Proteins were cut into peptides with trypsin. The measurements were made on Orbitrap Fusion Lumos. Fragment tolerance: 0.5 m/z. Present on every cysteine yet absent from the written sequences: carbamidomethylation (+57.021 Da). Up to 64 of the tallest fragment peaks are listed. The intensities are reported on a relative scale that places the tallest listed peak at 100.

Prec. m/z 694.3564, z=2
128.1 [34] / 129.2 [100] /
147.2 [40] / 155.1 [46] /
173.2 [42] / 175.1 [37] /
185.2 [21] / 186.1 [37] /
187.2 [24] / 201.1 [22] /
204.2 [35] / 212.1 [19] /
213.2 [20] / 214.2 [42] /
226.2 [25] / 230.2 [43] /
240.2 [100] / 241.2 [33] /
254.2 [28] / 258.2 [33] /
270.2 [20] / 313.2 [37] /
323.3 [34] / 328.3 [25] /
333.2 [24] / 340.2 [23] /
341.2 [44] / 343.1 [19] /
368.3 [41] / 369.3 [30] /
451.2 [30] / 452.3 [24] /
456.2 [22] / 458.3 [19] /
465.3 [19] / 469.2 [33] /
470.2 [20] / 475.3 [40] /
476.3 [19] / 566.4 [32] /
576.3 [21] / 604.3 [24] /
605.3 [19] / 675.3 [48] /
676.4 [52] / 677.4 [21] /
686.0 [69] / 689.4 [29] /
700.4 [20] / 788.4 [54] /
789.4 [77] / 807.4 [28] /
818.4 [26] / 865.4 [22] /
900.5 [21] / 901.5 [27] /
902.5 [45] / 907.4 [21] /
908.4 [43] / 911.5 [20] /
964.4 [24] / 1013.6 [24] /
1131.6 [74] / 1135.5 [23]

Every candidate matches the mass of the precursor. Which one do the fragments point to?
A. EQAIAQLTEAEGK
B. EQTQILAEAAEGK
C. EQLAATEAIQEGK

B
b and y ion matches: 4 for A, 10 for B and 5 for C.

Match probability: 0.99
Ion assignments: 129.2: y1-H2O | 147.2: y1 | 186.1: y2-H2O | 204.2: y2 | 230.2: a2 | 240.2: b2-H2O | 258.2: b2 | 333.2: y3 | 341.2: b3-H2O | 451.2: y9++ | 458.3: y5-NH3 | 469.2: b4-H2O | 475.3: y5 | 604.3: y6 | 675.3: y7 | 788.4: y8 | 901.5: y9